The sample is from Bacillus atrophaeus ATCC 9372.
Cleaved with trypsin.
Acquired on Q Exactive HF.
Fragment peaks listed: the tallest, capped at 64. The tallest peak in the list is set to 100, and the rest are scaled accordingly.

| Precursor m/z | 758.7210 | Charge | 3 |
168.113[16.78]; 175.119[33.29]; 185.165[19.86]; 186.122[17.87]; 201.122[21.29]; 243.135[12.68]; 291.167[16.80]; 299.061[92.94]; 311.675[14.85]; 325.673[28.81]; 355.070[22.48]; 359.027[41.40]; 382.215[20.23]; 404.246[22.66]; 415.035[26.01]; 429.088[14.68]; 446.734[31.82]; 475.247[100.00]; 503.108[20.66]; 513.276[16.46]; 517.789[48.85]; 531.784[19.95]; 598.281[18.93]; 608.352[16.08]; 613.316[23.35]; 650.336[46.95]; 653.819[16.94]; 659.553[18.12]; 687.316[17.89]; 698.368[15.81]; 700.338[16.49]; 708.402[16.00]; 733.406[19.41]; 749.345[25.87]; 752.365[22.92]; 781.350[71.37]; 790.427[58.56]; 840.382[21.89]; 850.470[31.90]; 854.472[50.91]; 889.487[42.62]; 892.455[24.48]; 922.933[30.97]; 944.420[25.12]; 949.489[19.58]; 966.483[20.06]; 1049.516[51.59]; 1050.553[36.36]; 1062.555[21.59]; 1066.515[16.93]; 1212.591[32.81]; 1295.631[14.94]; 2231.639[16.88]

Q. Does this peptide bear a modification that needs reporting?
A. Yes. What should be reported: carbamidomethylation on C11.

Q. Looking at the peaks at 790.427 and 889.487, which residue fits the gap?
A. The spacing comes out at 99.060. That corresponds to valine (V), residue mass 99.068.

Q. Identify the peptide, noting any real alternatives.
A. ERLNHIEGIYC[Carbamidomethyl]VGSEIIGSK
Estimated confidence: almost certain, 99%

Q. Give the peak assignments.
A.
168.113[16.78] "?"; 175.119[33.29] "?"; 185.165[19.86] "?"; 186.122[17.87] "?"; 201.122[21.29] "?"; 243.135[12.68] "int IE"; 291.167[16.80] "y3"; 299.061[92.94] "?"; 311.675[14.85] "?"; 325.673[28.81] "b5²⁺"; 355.070[22.48] "?"; 359.027[41.40] "?"; 382.215[20.23] "b6²⁺"; 404.246[22.66] "y4"; 415.035[26.01] "?"; 429.088[14.68] "?"; 446.734[31.82] "b7²⁺"; 475.247[100.00] "b8²⁺"; 503.108[20.66] "?"; 513.276[16.46] "b4"; 517.789[48.85] "?"; 531.784[19.95] "b9²⁺"; 598.281[18.93] "y11-NH3²⁺"; 608.352[16.08] "?"; 613.316[23.35] "b10²⁺"; 650.336[46.95] "b5"; 653.819[16.94] "?"; 659.553[18.12] "?"; 687.316[17.89] "?"; 698.368[15.81] "?"; 700.338[16.49] "?"; 708.402[16.00] "?"; 733.406[19.41] "y7"; 749.345[25.87] "?"; 752.365[22.92] "?"; 781.350[71.37] "?"; 790.427[58.56] "y8"; 840.382[21.89] "?"; 850.470[31.90] "?"; 854.472[50.91] "?"; 889.487[42.62] "y9"; 892.455[24.48] "b7"; 922.933[30.97] "?"; 944.420[25.12] "?"; 949.489[19.58] "b8"; 966.483[20.06] "?"; 1049.516[51.59] "y10"; 1050.553[36.36] "?"; 1062.555[21.59] "b9"; 1066.515[16.93] "?"; 1212.591[32.81] "y11"; 1295.631[14.94] "?"; 2231.639[16.88] "?"

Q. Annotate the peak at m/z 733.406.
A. m/z 733.406: y7, the last 7 residues (SEIIGSK), charge 1+.